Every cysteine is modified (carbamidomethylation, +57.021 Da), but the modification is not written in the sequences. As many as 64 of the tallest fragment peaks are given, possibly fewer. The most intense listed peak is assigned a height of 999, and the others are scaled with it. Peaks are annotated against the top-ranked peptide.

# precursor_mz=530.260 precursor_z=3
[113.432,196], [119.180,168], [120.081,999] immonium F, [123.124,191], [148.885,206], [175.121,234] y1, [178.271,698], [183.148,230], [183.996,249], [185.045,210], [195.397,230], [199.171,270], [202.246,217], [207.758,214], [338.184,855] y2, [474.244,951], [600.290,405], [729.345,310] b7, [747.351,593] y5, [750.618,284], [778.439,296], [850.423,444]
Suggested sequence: AIQTGEELFFDYR [0.90]
Calculated monoisotopic mass: 1587.7569 Da | Explained intensity: 35% | Cleavages seen: 4 of 12 | Precursor neutral mass: 1587.758 Da | Order not shown by the fragments: A1-E7, F9-D11

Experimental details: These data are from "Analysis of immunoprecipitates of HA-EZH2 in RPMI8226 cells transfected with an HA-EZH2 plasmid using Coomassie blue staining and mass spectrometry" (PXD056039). Species of origin: Homo sapiens. Sample conditions: strain: RPMI8226; material: myeloma cell line immunoprecipitate; genotype: transfected with HA-EZH2 plasmid; treatment: anti-HA immunoprecipitation (bait HA-EZH2); extract: anti-HA immunoprecipitate, SDS-PAGE gel band, trypsin digest. Proteolytic enzyme: trypsin. Note that the data were acquired on LTQ Orbitrap with HCD fragmentation.